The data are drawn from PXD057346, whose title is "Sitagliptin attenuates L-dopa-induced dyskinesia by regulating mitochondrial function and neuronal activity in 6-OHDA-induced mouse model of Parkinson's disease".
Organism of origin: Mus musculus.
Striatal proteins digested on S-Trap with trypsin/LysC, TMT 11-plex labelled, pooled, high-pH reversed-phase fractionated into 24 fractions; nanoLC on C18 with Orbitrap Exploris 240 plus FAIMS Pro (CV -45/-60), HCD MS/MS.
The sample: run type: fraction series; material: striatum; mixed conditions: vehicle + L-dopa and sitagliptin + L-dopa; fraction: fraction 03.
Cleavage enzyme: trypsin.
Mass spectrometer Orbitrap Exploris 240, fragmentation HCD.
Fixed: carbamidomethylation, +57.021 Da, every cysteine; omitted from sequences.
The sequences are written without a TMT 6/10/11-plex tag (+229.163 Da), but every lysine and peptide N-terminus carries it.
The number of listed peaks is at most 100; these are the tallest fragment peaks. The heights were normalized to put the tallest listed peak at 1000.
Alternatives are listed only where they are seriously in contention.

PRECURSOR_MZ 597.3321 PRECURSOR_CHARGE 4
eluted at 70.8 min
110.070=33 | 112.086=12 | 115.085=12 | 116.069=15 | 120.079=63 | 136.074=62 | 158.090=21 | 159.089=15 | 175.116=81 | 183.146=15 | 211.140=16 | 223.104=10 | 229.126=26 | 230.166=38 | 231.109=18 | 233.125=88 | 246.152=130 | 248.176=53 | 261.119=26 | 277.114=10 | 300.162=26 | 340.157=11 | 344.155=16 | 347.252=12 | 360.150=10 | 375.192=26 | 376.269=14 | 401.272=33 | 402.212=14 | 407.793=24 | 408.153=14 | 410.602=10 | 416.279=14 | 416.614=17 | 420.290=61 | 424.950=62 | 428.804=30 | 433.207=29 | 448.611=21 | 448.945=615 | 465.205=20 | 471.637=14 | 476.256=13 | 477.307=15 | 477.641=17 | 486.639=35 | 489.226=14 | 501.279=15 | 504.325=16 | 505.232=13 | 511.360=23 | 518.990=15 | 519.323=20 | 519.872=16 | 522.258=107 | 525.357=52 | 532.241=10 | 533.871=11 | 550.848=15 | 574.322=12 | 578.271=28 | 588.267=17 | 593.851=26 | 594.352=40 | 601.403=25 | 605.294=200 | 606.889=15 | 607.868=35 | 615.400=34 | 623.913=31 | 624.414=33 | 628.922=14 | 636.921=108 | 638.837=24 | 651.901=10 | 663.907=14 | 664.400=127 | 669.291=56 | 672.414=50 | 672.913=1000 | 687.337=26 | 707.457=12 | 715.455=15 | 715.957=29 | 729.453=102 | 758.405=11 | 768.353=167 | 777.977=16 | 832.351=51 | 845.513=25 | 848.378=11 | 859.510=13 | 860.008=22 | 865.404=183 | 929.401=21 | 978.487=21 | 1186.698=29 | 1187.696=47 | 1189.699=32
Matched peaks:
175.12,y1 +R
246.15,y2 +A
375.19,y3 +E
522.26,y4 +F
669.29,y5 +M[Oxidation]
832.35,y6 +Y
929.40,y7 +P
465.21,y7++
428.80,b3++ +KLR
533.87,b5++ +PL
615.40,b6++ +Y
410.60,b6+++
672.91,b7++ +D
448.95,b7+++
729.45,b8++ +I
486.64,b8+++
777.98,b9++ +P
518.99,b9+++
859.51,b10++ +Y
158.09,y1-NH3
229.13,y2-NH3
505.23,y4-NH3
605.29,y5-CH4SO
768.35,y6-CH4SO
865.40,y7-CH4SO
433.21,y7-CH4SO++
978.49,y8-CH4SO
420.29,b3-NH3++
525.36,b5-NH3++
606.89,b6-NH3++
663.91,b7-H2O++
664.40,b7-NH3++
183.15,int(PL-CO)
211.14,int(PL)
233.13,int(PY-CO)
261.12,int(PY)
277.11,int(FE)
408.15,int(PYM[Oxidation])
489.23,int(PLYD)
112.09,imm R-NH3
120.08,imm F
136.07,imm Y
230.17,intact tag
519.32,b9+++ isotope
860.01,b10++ isotope
Hits:
1. KLRPLYDIPYM[Oxidation]FEAR (confidence 99%)
Mods: oxidation on M11
Formula: C106[13C]8H178N24[15N]2O27S
Calculated monoisotopic mass: 2385.3285 Da
Precursor mass error: -12.2 ppm
Share of listed intensity explained: 74%
Taxon: Mus musculus
Order not shown by the fragments: K1-R3, P4-L5